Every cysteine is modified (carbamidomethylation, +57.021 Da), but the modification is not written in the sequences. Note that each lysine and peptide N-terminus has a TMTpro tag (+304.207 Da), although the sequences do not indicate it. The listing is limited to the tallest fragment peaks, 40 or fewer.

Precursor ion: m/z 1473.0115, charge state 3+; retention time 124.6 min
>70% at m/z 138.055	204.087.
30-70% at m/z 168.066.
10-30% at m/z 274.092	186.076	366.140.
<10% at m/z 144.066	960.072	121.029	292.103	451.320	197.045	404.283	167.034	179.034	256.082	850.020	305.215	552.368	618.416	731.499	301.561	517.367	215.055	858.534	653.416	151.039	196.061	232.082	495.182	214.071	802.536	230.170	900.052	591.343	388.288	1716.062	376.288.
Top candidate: VLTLAN[Glycan:HexNAc5Hex5NeuAc3]FTTK at M+2 (90%)
PTMs: an N-glycan of composition HexNAc5Hex5NeuAc3 on N6
Formula: C170[13C]14H302N22[15N]4O95
Calculated monoisotopic mass: 4413.9951 Da
Intensity explained: 90%
Backbone bonds with an ion: 8 of 9
Source protein: Thy-1 membrane glycoprotein (Thy1, P01831)
Residues: 89-98
Protein's organism: Mus musculus
Precursor neutral mass: 4416.013 Da (M+2 peak)
Residues whose order the peaks leave open: N6-F7
Fragment annotation: oxonium HexNAc fragment 138.055 | oxonium HexNAc fragment 144.066 | oxonium HexNAc-2H2O 168.066 | oxonium HexNAc-H2O 186.076 | oxonium HexNAc 204.087 | oxonium NeuAc-H2O 274.092 | oxonium NeuAc 292.103 | whole tag 305.215 | oxonium HexHexNAc 366.140 | a1 376.288 | b1 404.283 | y1 451.320 | b2 517.367 | y2 552.368 | y8-H2O^2 591.343 | b3 618.416 | y3 653.416 | b4 731.499 | b5 802.536 | Y0^2 858.534 | Y1^2 960.072 | Y0 1716.062

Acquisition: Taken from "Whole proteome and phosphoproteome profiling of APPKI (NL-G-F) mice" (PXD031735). Source species: Mus musculus. Sample conditions: material: brain. Cleaved with trypsin. Fragment spectra were generated by HCD and measured on Q Exactive HF.